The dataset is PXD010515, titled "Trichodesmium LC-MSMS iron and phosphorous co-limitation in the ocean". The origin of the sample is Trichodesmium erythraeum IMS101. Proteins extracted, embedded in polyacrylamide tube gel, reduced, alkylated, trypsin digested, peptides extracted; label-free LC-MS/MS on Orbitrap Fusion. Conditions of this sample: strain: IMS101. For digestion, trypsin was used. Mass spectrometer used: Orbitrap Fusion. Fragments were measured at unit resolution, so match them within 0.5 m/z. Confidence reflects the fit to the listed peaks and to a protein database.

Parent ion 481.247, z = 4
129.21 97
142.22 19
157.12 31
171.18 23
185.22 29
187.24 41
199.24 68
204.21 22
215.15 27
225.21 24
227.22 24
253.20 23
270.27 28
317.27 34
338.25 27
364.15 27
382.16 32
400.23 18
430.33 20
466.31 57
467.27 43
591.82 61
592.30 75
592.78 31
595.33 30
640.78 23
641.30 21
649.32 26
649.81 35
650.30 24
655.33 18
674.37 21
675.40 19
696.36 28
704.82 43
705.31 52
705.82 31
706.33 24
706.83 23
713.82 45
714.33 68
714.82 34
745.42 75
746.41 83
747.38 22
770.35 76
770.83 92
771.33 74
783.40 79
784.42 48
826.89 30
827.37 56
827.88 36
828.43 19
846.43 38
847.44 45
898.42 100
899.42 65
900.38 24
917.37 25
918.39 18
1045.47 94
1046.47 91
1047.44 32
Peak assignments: 898.42: y7; 1045.47: y8; 770.83: y12^2; 783.40: y6; 899.42: y7 isotope; 591.82: y9^2; 466.31: y3; 827.37: y13^2; 784.42: y6 isotope; 713.82: y11^2; 595.33: y4; 270.27: b3; 696.36: y5; 649.32: y10^2; 171.18: b2; 430.33: b8-18^2; 655.33: b12-18^2
Best candidate: IGVLIEDHFDSTEYRK (prob. 99%)
Share of listed intensity explained: 33%
Source protein: ThiJ/PfpI (Tery_5019, Q10UZ3)
Position in protein: 9-24
Protein's organism: Trichodesmium erythraeum
Measured neutral mass: 1920.959 Da
Order not fixed by the main ion series: I1-G2, Y14-K16